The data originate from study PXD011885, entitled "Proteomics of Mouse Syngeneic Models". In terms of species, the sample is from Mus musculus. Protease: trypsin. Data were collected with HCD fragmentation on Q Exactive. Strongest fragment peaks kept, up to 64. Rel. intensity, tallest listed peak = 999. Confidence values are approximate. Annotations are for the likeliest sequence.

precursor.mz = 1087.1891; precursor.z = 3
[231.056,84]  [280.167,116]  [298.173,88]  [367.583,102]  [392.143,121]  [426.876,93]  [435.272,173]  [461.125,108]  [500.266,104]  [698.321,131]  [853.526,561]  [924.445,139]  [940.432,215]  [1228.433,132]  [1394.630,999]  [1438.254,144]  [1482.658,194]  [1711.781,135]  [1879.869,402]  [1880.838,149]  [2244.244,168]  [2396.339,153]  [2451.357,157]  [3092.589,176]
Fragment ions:
ion	m/z
internal PIS	298.173
b3+	392.143
y3+	435.272
y7+	924.445
y16++	940.432
y11+	1394.630
y16+	1879.869
Top hit: EFDYVINDLTAVPISTSPEEDSTWDFLR
ID confidence: 0.60